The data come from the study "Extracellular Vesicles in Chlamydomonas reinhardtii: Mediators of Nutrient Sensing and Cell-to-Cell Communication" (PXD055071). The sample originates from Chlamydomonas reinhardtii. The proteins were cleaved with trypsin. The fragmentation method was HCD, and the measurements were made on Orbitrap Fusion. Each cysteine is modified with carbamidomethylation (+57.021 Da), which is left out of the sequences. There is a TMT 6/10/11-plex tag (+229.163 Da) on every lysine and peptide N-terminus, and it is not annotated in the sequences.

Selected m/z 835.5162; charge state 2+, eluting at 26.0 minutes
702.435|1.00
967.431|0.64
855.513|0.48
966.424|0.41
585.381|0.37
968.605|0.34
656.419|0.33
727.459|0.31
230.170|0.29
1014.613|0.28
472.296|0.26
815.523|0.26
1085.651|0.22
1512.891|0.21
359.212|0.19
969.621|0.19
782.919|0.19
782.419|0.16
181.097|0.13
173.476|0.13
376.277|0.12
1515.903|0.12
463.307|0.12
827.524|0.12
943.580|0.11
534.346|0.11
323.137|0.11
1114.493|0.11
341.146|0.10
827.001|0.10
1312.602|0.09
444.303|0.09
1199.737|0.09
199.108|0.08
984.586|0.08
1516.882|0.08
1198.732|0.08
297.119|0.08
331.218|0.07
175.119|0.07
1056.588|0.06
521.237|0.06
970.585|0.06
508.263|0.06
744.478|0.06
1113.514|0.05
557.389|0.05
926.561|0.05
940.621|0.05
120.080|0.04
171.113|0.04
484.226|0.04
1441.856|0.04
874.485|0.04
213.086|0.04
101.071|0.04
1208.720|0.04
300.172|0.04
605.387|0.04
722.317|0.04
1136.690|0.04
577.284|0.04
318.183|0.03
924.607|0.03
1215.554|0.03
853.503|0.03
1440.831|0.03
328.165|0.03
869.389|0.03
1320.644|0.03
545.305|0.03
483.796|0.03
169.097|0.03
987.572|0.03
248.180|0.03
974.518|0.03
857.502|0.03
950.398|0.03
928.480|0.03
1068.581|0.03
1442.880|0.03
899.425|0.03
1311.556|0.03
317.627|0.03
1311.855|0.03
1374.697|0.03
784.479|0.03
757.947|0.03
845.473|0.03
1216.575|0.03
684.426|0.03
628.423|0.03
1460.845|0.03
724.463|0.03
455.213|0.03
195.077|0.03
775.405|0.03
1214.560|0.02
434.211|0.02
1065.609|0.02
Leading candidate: ELLAAQLPAASK, 99%
Error: -0.1 ppm
Matched intensity: 54%
Cleavages seen: 11 of 11
From protein: FAD-binding FR-type domain-containing protein (CHLRE_11g481126v5, A0A2K3D8R9)
Position in protein: 192-203
Protein's organism: Chlamydomonas reinhardtii
Residues whose order the peaks leave open: none
Fragment assignments: 376.28 y1 | 463.31 y2 | 534.35 y3 | 605.39 y4 | 702.44 y5 | 815.52 y6 | 943.58 y7 | 1014.61 y8 | 1085.65 y9 | 1198.73 y10 | 359.21 b1 | 472.30 b2 | 585.38 b3 | 656.42 b4 | 727.46 b5 | 855.51 b6 | 968.61 b7 | 1136.69 b9 | 684.43 y5-H2O | 926.56 y7-NH3 | 331.22 a1 | 444.30 a2 | 557.39 a3 | 628.42 a4 | 827.52 a6 | 827.00 precursor-NH3^2+ | 169.10 internal PA | 101.07 Imm-Q | 230.17 intact tag | 1199.74 y10 isotope